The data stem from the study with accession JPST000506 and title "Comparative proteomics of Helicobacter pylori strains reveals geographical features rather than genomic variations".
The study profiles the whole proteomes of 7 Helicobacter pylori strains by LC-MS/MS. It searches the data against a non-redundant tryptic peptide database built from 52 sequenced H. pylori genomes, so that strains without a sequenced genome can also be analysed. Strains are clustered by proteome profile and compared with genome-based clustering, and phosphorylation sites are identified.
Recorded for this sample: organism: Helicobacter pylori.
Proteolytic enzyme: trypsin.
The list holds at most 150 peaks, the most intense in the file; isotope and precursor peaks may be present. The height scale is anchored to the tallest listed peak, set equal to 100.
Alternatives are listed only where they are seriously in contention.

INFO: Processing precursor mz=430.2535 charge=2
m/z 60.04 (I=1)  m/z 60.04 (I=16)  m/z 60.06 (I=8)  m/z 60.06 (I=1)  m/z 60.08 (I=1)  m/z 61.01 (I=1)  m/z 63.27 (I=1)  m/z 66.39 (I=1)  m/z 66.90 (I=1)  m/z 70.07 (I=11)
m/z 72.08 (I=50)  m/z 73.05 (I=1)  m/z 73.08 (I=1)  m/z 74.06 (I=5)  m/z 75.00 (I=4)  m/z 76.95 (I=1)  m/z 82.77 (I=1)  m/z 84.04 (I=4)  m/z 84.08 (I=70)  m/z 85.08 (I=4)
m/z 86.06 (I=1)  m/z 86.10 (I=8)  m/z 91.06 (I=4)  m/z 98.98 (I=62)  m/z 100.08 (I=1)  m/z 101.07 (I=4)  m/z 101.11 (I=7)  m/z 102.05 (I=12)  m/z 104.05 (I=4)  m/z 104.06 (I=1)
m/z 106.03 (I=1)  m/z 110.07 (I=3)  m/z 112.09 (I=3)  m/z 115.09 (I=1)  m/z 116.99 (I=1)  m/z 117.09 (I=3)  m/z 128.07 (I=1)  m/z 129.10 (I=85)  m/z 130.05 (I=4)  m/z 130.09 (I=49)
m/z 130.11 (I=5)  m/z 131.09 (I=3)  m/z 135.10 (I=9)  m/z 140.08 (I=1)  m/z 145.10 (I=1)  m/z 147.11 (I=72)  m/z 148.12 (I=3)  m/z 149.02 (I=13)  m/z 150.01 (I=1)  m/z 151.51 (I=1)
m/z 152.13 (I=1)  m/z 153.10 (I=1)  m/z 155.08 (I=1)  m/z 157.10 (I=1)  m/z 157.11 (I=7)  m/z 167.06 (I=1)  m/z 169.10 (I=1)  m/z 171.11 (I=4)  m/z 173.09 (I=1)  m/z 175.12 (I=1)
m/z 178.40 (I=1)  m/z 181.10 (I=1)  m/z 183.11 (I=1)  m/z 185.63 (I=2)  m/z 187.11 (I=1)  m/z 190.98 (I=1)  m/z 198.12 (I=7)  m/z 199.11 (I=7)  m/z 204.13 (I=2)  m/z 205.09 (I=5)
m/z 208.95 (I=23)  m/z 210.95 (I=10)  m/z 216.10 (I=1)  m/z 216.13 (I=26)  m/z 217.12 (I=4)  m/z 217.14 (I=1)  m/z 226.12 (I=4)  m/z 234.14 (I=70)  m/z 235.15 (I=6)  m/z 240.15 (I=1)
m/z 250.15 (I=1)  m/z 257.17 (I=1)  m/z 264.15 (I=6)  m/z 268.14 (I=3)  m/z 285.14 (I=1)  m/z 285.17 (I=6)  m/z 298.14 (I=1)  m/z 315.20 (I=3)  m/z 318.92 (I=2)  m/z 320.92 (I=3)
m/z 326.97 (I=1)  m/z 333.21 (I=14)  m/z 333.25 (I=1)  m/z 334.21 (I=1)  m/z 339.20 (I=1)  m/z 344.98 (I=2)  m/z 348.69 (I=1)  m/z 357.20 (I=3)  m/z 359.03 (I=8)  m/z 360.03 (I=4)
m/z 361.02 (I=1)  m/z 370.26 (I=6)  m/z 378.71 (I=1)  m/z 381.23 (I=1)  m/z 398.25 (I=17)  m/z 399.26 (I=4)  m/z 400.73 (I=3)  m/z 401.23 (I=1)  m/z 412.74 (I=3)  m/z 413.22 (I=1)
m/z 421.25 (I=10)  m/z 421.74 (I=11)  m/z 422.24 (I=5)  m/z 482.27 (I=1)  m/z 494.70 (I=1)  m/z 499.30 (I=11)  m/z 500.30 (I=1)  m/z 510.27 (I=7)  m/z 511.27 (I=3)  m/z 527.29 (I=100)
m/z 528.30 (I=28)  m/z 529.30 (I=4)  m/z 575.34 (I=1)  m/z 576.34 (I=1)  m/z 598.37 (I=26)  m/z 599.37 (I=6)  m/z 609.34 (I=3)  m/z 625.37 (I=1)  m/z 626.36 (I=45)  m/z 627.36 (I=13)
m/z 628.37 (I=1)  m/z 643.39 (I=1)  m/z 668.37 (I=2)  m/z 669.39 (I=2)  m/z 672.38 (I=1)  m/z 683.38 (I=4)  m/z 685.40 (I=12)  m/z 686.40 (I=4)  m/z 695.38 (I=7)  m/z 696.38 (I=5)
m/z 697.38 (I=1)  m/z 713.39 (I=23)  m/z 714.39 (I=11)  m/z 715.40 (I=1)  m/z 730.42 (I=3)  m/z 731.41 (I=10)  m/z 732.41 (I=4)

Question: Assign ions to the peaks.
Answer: 147.11 y(1) +K, 234.14 y(2) +S, 333.21 y(3) +V, 575.34 y(5) +LE, 285.17 b(2) +RQ, 398.25 b(3) +L, 527.29 b(4) +E, 264.15 b(4)++, 626.36 b(5) +V, 713.39 b(6) +S, 357.20 b(6)++, 129.10 y(1)-H2O, 130.09 y(1)-NH3, 216.13 y(2)-H2O, 217.12 y(2)-NH3, 315.20 y(3)-H2O, 268.14 b(2)-NH3, 381.23 b(3)-NH3, 510.27 b(4)-NH3, 609.34 b(5)-NH3, 695.38 b(6)-H2O, 257.17 a(2), 370.26 a(3), 499.30 a(4), 598.37 a(5), 685.40 a(6), 421.25 precursor-H2O++, 421.74 precursor-NH3++, 169.10 internal VS-H2O, 187.11 internal VS, 60.04 imm. S, 72.08 imm. V, 84.04 imm. E-H2O, 84.08 imm. K-NH3, 86.10 imm. L/I, 101.07 imm. Q, 101.11 imm. K, 102.05 imm. E, 112.09 imm. R-NH3, 73.08 imm. V 13C, 85.08 imm. K-NH3 13C, 130.11 y(1)-H2O 13C, 131.09 y(1)-NH3 13C, 148.12 y(1) 13C, 217.14 y(2)-H2O 13C, 235.15 y(2) 13C, 399.26 b(3) 13C, 422.24 precursor-NH3++ 13C, 500.30 a(4) 13C, 511.27 b(4)-NH3 13C, 528.30 b(4) 13C, 529.30 b(4) 13C2, 599.37 a(5) 13C, 627.36 b(5) 13C, 628.37 b(5) 13C2, 686.40 a(6) 13C, 714.39 b(6) 13C, 715.40 b(6) 13C2

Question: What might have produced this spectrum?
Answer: RQLEVSK
Match probability: 98%
Other possibilities: none

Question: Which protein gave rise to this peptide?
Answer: Small ribosomal subunit protein bS1 (rpsA, P56008, Helicobacter pylori), residues 192 to 198.

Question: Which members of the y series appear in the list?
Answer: y1, y2, y3 and y5.